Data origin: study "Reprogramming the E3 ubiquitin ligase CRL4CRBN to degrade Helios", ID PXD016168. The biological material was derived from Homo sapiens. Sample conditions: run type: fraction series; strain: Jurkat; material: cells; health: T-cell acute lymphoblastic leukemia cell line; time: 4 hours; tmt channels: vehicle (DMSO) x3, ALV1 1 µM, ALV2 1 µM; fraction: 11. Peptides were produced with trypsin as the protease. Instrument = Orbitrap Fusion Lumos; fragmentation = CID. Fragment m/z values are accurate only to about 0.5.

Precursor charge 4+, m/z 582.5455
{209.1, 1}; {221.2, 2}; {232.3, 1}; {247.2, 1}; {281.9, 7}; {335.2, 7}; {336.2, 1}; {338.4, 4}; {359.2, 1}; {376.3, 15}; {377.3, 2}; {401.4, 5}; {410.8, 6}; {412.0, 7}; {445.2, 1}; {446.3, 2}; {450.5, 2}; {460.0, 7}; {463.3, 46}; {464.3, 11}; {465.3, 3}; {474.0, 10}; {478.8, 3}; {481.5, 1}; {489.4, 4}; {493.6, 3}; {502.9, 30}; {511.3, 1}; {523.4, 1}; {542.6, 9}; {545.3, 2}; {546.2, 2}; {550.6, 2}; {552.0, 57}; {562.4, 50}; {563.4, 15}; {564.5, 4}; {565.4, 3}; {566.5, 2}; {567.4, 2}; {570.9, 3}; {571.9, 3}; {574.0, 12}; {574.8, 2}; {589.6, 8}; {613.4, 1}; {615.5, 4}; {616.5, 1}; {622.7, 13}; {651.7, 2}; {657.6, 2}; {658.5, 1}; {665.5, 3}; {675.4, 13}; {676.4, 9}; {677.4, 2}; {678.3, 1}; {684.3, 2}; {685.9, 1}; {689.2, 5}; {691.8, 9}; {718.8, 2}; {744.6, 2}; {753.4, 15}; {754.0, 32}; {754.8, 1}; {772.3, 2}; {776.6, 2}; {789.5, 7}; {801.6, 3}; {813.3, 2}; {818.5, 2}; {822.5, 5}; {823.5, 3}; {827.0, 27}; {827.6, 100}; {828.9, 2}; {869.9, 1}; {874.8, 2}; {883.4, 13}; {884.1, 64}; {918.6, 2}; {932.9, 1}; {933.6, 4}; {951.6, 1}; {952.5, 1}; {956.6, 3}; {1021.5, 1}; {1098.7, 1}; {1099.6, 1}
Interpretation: [TMT6plex]-ELHEAHPWFEFLVQC[Carbamidomethyl]R
Confidence: 0.99
Next best: none found
Precursor mass error: +0.4 ppm | Intensity explained: 51% | Backbone bonds with an ion: 9 of 15
Peak assignments:
y4^2	281.9
y2	335.2
y5^2	338.4
y6^2	412.0
y3	463.3
y3 isotope	464.3
b6^2	474.0
b10^3	502.9
b11^3	552.0
y4	562.4
y4 isotope	563.4
y13^3	574.0
b12^3	589.6
b8^2	615.5
b13^3	622.7
y5	675.4
b9^2	689.2
y10^2	691.8
b10^2	753.4
y6	822.5
y6 isotope	823.5
b11^2	827.0
b12^2	883.4
a6	918.6